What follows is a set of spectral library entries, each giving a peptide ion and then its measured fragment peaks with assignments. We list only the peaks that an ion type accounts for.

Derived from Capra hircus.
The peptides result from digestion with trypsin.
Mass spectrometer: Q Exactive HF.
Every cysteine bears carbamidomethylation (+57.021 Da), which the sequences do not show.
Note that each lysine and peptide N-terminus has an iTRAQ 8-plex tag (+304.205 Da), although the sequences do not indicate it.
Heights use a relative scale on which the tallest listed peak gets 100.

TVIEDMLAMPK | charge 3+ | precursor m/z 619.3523
102.055, int 4 [imm. E]
104.053, int 49 [imm. M]
227.066, int 4 [int. ED-H2O]
243.134, int 2 [int. IE]
245.077, int 6 [int. ED]
274.687, int 28 [y2^2+]
305.209, int 7 [whole tag]
358.161, int 10 [int. IED]
406.256, int 14 [b1]
451.314, int 26 [y1]
477.328, int 4 [a2]
487.314, int 7 [b2-H2O]
505.324, int 35 [b2]
530.357, int 2 [y2-H2O]
548.367, int 60 [y2]
590.415, int 3 [a3]
679.407, int 5 [y3]
747.453, int 9 [b4]
750.444, int 4 [y4]
844.462, int 4 [b5-H2O]
862.478, int 100 [b5]
965.521, int 6 [a6]
975.513, int 2 [b6-H2O]
993.519, int 40 [b6]
1106.606, int 5 [b7]
1177.638, int 3 [b8]
Conf.: 0.99

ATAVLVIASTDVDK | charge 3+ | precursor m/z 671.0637
305.208, int 22 [whole tag]
324.203, int 20 [y3-H2O^2+]
376.247, int 16 [b1]
451.313, int 100 [y1]
477.293, int 9 [b2]
548.329, int 47 [b3]
566.345, int 17 [y2]
647.398, int 84 [b4]
665.407, int 10 [y3]
760.483, int 75 [b5]
859.553, int 38 [b6]
968.531, int 5 [y6]
Conf.: 0.99

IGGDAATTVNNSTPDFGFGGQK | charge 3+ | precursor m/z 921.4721
185.092, int 35 [int. PD-CO]
213.087, int 61 [int. PD]
229.094, int 20 [int. NN]
360.156, int 17 [int. PDF]
417.176, int 14 [int. PDFG]
418.293, int 85 [b1]
451.314, int 65 [y1]
475.314, int 19 [b2]
562.348, int 13 [y2-NH3]
628.831, int 15 [y9^2+]
636.392, int 26 [y3]
647.364, int 86 [b4]
693.417, int 73 [y4]
718.400, int 82 [b5]
789.438, int 100 [b6]
840.485, int 25 [y5]
872.477, int 55 [b7-H2O]
890.483, int 37 [b7]
897.502, int 48 [y6]
973.517, int 74 [b8-H2O]
991.535, int 49 [b8]
1044.575, int 28 [y7]
1072.590, int 20 [b9-H2O]
1090.602, int 21 [b9]
1159.598, int 13 [y8]
1204.640, int 12 [b10]
1256.653, int 49 [y9]
Conf.: 0.99